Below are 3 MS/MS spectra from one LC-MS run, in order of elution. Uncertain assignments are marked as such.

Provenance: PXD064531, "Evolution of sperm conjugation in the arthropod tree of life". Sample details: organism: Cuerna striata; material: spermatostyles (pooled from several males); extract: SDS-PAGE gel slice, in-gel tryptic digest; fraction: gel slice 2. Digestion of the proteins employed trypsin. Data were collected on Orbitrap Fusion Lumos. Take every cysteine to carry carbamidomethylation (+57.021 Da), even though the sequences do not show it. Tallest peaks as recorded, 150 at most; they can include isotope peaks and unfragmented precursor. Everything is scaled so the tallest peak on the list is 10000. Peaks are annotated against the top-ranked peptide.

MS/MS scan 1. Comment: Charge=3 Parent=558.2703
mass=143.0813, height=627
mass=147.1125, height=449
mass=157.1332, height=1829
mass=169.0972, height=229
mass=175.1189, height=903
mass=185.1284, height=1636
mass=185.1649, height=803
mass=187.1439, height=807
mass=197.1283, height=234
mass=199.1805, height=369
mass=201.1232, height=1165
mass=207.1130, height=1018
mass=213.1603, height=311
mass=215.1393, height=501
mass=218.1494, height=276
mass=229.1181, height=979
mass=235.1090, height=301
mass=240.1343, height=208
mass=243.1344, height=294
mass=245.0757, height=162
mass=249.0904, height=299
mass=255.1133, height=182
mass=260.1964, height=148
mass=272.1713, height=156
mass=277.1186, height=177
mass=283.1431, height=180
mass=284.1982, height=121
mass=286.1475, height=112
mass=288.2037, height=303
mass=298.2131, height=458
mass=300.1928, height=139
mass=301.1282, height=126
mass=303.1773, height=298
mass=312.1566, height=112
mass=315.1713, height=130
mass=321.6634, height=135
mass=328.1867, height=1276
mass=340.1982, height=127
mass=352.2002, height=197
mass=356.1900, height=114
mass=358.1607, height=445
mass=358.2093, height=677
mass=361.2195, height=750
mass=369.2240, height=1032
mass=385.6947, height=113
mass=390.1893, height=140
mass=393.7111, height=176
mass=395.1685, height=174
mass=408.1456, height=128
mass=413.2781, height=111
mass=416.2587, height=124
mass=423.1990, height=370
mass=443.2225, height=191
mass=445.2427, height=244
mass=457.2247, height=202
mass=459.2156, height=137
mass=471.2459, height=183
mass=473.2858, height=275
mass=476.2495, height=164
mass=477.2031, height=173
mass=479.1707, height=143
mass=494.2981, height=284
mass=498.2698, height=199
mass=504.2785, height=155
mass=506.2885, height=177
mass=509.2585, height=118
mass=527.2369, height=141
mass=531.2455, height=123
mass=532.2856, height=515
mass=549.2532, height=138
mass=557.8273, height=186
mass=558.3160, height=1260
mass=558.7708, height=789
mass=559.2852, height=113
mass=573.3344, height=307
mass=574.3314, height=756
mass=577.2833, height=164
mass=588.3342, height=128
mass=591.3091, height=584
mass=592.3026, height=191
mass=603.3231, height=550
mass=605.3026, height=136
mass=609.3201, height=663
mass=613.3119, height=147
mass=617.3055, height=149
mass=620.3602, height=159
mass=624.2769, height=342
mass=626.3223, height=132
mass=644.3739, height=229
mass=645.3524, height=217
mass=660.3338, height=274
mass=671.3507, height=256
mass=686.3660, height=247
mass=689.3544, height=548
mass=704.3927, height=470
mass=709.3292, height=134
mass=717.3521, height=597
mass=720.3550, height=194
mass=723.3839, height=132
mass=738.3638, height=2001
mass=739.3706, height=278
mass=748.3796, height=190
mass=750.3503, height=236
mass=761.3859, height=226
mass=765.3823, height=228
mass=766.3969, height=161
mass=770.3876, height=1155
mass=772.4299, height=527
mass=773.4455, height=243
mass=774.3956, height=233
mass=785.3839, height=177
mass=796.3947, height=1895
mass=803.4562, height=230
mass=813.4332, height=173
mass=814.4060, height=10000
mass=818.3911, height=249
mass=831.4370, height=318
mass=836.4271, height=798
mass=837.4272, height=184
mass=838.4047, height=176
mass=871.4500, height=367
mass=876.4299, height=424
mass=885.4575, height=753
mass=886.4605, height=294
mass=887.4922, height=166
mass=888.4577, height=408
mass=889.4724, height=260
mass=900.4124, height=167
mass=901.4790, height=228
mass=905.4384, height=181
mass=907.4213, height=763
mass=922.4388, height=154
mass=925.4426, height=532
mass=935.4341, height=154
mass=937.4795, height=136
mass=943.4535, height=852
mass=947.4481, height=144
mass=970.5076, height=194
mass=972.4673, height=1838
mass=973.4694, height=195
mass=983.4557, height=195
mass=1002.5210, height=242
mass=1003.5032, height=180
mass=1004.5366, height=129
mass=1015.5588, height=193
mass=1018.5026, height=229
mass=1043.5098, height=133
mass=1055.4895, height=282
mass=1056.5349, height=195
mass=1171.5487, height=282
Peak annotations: no ion series assigned
Best hit: no confident match

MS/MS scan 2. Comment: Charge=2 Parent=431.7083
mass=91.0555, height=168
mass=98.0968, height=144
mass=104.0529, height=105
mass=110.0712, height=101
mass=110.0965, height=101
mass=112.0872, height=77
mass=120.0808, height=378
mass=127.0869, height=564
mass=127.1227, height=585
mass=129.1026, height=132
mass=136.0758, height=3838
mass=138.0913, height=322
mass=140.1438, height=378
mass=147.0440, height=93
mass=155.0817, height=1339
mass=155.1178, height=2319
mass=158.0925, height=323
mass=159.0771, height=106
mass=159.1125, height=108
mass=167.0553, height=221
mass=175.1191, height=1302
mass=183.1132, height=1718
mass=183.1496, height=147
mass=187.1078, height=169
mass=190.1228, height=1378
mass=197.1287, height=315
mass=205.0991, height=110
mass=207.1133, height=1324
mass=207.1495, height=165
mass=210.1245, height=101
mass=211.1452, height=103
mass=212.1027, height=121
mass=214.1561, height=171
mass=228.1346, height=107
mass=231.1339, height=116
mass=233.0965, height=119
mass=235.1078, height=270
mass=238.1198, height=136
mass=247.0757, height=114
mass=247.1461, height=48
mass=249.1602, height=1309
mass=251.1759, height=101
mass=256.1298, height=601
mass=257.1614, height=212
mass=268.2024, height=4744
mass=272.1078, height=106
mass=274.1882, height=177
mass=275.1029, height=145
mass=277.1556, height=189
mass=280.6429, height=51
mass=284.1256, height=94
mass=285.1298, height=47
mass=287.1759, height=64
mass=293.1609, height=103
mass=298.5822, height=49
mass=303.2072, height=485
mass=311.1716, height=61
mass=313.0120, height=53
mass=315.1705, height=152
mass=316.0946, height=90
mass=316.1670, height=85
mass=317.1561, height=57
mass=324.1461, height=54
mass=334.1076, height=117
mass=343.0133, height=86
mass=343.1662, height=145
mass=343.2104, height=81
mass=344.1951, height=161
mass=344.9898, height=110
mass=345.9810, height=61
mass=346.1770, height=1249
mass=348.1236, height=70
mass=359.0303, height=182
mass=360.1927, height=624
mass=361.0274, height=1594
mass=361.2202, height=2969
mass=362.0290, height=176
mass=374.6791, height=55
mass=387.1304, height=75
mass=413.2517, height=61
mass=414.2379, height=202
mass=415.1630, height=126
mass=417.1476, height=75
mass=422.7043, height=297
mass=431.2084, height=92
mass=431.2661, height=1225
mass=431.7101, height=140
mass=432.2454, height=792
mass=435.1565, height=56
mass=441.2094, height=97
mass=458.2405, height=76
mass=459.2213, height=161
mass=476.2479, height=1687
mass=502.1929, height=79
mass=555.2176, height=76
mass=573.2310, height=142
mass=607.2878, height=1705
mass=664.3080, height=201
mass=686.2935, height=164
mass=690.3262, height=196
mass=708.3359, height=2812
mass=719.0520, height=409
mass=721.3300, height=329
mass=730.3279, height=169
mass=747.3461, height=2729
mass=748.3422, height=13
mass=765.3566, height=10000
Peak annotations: no ion series assigned
Best hit: not identified

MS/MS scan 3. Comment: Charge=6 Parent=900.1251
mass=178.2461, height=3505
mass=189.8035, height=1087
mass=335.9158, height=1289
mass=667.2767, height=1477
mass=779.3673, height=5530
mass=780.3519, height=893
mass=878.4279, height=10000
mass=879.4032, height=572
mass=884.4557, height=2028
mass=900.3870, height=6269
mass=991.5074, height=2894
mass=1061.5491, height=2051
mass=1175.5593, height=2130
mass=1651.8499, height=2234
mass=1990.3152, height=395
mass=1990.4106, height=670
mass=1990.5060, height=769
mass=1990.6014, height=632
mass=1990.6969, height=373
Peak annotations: no ion series assigned
Best hit: unassigned